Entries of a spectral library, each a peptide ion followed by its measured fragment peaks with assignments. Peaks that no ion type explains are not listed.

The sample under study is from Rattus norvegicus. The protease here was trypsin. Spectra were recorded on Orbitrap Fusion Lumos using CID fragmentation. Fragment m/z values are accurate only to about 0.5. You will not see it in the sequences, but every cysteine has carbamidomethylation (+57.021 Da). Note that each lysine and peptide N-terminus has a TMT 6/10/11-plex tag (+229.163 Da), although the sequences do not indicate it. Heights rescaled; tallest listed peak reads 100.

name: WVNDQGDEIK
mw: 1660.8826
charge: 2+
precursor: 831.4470
MZ: [744.39, 1044.49, 618.41, 822.74, 918.48, 1147.66, 901.53, 1246.64, 1173.57, 376.30, 489.39, 790.49, 416.28, 1286.70, 1033.52, 900.51, 515.27, 629.33, 872.56, 388.20, 1045.35, 1130.59, 487.46, 929.39, 1258.63, 919.40, 733.53, 1174.38]
RelativeIntensity: [100, 76, 72, 49, 46, 38, 34, 30, 26, 25, 21, 18, 17, 16, 15, 13, 13, 12, 10, 9, 8, 6, 6, 5, 5, 4, 4, 4]
assignment: ["b4", "b7", "y3", "p-H2O++", "y6", "y8", "y6-NH3 or a6", "y9", "b8", "y1", "y2", "y5", "b1", "b9", "y7", "y6-H2O", "b2", "b3", "b5", "a1", "b7 isotope", "y8-NH3", "a2", "b6", "a9", "y6 isotope", "y4", "b8 isotope"]
How sure: very high